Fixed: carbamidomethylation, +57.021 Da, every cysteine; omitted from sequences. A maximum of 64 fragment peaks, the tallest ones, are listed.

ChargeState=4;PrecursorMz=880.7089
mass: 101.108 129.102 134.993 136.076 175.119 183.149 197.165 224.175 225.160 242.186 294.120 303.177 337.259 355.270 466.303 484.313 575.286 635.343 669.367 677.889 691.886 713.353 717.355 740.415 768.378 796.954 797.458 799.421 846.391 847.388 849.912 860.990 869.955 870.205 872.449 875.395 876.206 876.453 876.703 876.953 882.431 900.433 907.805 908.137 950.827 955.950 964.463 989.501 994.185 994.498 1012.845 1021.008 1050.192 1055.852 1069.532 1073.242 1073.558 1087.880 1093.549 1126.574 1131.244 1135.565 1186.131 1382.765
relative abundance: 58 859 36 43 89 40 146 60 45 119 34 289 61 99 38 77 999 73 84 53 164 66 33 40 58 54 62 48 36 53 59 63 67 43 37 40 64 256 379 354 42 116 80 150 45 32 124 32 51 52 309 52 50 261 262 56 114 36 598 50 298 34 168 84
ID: KLLEGEESRINLPIQTYSALN[Deamidated]FRETSPEQR
Estimated confidence: very strong
Mods: deamidation on N21 | Elemental formula: C153H247N43O52 | Calculated monoisotopic mass: 3518.8005 Da | Precursor error: +1.7 ppm | Share of listed intensity explained: 76% | Backbone bonds with an ion: 18 of 29 | Source protein: Desmin (DES, P17661)
Peak identities: 175.119 = y1 | 303.177 = y2 | 717.355 = y6 | 846.391 = y7 | 575.286 = y9^2 | 768.378 = y13^2 | 849.912 = y14^2 | 900.433 = y15^2 | 964.463 = y16^2 | 1021.008 = y17^2 | 1069.532 = y18^2 | 713.353 = y18^3 | 907.805 = y23^3 | 950.827 = y24^3 | 1012.845 = y26^3 | 1055.852 = y27^3 | 1093.549 = y28^3 | 1131.244 = y29^3 | 242.186 = b2 | 355.270 = b3 | 484.313 = b4 | 799.421 = b7 | 635.343 = b11^2 | 1382.765 = b12 | 691.886 = b12^2 | 740.415 = b13^2 | 796.954 = b14^2 | 860.990 = b15^2 | 1186.131 = b21^2 | 955.950 = y16-NH3^2 | 224.175 = b2-H2O | 225.160 = b2-NH3 | 337.259 = b3-H2O | 466.303 = b4-H2O | 101.108 = a1 | 876.206 = parent-H2O^4 | 876.453 = parent-NH3^4 | 136.076 = imm(Y) | 797.458 = b14^2 13C | 876.703 = parent-NH3^4 13C | 876.953 = parent-NH3^4 13C2 | 908.137 = y23^3 13C

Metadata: Species of origin: Homo sapiens. Peptides were produced with trypsin as the protease. Fragmentation technique: HCD.